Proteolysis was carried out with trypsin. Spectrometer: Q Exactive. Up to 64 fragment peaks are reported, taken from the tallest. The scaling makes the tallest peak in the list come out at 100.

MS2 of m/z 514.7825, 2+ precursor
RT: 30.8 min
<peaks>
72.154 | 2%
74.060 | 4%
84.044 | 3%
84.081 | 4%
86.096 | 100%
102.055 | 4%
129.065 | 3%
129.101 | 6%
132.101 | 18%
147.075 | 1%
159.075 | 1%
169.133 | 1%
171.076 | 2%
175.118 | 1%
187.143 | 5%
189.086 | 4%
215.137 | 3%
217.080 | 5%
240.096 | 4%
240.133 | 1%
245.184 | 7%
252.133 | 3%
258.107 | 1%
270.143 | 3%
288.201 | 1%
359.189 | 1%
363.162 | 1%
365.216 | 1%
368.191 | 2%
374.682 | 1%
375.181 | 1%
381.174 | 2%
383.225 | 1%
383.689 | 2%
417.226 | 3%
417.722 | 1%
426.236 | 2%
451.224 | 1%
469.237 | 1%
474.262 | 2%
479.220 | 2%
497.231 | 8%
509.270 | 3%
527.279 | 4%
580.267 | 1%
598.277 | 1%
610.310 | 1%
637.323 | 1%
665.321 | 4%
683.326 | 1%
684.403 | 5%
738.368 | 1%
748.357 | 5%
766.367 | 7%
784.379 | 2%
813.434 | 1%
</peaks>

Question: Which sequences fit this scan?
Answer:
1. EQKEPATII (98%)

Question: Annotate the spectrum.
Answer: T immonium = 74.06 | E-H2O immonium = 84.04 | K-NH3 immonium = 84.08 | L/I immonium = 86.10 | a1 = 102.06 | y1 = 132.10 | int TI-CO = 187.14 | int TI = 215.14 | b2-H2O = 240.10 | y2 = 245.18 | int PAT-H2O = 252.13 | b2 = 258.11 | int PAT = 270.14 | b3-H2O = 368.19 | int PATI = 383.23 | b7-H2O++ = 383.69 | b4-H2O = 497.23 | b6-H2O = 665.32 | b6 = 683.33 | b7-H2O = 766.37 | b7 = 784.38